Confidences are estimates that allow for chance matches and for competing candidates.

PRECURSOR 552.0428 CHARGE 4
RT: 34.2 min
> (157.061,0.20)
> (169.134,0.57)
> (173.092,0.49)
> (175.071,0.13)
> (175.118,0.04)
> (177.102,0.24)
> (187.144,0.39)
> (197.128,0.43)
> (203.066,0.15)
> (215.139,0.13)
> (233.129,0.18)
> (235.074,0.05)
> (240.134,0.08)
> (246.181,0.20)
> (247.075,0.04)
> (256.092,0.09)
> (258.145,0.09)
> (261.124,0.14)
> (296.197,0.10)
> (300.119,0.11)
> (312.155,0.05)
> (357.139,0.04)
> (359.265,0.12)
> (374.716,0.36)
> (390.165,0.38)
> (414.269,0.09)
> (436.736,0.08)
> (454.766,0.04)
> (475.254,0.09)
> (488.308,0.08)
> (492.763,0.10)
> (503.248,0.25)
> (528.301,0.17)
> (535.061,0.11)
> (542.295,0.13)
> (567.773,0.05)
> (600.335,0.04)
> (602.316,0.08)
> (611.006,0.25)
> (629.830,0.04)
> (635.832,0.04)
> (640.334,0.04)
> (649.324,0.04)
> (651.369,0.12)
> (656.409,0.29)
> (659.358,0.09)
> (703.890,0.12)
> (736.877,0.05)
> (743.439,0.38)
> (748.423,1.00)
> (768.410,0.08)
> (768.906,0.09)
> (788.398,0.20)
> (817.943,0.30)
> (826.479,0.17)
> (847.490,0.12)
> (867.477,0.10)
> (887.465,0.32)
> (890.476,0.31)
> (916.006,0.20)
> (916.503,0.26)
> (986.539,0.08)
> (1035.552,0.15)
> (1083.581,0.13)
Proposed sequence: TASDPVVEKDKGMVPYEIVK
Confidence: near certain, 99%
Modifications: none
Theoretical neutral mass: 2204.1399 Da
Precursor mass error: +1.0 ppm
Share of listed intensity explained: 45%
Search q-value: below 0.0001
Protein's organism: Caulobacter vibrioides
Measured neutral mass: 2204.142 Da
Annotation:
173.092 → b2
246.181 → y2
296.197 → PVV internal
300.119 → SDP internal
312.155 → DPV internal
357.139 → b4-H2O
359.265 → y3
374.716 → y6²⁺
390.165 → PYE internal
488.308 → y4
503.248 → PYEI internal
602.316 → PYEIV internal
611.006 → y16³⁺
651.369 → y5
703.890 → y12²⁺
748.423 → y6
768.410 → y13²⁺
768.906 → y13²⁺+i
817.943 → y14²⁺
847.490 → y7
867.477 → y15²⁺
916.006 → y16²⁺
916.503 → y16²⁺+i
1035.552 → y9

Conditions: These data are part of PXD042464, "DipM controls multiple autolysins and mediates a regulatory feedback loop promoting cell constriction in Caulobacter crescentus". In terms of species, the sample is from Caulobacter vibrioides. Sample conditions: strain: NA1000 derivative; material: cells; extract: anti-FLAG co-immunoprecipitation after formaldehyde crosslinking. Cleaved with trypsin. Which instrument and fragmentation? Q Exactive Plus and HCD.